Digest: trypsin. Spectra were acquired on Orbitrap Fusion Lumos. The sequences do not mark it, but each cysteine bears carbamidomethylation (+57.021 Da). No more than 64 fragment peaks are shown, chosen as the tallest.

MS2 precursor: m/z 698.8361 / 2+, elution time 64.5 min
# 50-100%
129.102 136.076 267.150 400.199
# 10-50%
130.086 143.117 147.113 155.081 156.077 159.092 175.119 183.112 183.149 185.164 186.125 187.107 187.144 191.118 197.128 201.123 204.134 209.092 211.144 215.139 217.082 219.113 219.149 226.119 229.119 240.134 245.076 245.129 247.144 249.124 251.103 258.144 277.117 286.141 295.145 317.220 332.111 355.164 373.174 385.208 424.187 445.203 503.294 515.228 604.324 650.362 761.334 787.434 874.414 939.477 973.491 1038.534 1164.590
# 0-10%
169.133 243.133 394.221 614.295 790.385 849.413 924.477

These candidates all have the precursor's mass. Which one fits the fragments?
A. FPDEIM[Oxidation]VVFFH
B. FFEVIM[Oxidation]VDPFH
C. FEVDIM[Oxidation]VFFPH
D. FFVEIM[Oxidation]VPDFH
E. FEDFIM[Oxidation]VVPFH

B (FFEVIM[Oxidation]VDPFH).

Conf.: 99%
Annotation: 156.08: y1+, 267.15: a2+, 295.15: b2+, 400.20: y3+, 424.19: b3+, 515.23: y4+, 614.30: y5+, 761.33: y6+, 874.41: y7+, 973.49: y8+, 1038.53: y9-CH4SO+